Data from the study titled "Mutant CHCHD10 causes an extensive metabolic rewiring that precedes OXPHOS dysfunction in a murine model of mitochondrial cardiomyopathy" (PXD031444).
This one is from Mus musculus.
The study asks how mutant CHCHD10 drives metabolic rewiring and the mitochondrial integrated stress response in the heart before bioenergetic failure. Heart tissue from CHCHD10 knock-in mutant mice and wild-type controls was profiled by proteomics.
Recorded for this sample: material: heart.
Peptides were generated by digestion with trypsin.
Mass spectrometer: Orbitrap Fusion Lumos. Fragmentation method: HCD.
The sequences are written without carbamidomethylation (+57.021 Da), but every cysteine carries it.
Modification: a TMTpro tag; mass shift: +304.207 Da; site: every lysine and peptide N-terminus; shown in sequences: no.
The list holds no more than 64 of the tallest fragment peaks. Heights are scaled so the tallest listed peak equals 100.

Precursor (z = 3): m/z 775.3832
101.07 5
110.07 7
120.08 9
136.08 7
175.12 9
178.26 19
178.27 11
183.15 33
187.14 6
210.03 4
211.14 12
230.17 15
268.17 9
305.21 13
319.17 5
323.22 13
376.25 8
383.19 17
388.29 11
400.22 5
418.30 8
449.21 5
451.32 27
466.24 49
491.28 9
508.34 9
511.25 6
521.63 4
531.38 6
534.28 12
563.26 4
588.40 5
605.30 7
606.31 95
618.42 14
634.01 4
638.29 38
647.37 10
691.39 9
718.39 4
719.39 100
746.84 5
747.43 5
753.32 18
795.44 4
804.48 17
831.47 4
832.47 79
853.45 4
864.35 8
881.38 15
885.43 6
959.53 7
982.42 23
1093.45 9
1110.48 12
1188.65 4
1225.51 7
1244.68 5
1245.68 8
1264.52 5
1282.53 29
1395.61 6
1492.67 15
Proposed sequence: ADDLLPLGDQTQDGDFGSR (prob. 0.99)
Mods: only the fixed ones
Elemental formula: C92[13C]7H155N25[15N]2O37
Monoisotopic mass: 2323.1253 Da
Matched intensity: 73%
Bonds covered: 16 of 18
From protein: U4/U6.U5 tri-snRNP-associated protein 1 (Sart1, Q9Z315)
Organism: Mus musculus
Neutral mass: 2323.128 Da
Identified fragments: 101.07 immonium Q; 120.08 immonium F; 175.12 y1; 183.15 int(LP-CO); 211.14 int(LP); 268.17 int(PLG); 305.21 cleaved tag; 319.17 y3; 376.25 b1; 383.19 int(PLGD); 449.21 y4-NH3; 466.24 y4; 491.28 b2; 511.25 int(PLGDQ); 563.26 y5-H2O; 606.31 b3; 638.29 y6; 691.39 a4; 719.39 b4; 746.84 y14++; 753.32 y7; 804.48 a5; 832.47 b5; 864.35 y8-NH3; 881.38 y8; 982.42 y9; 1093.45 y10-NH3; 1110.48 y10; 1225.51 y11; 1264.52 y12-H2O; 1282.53 y12; 1395.61 y13; 1492.67 y14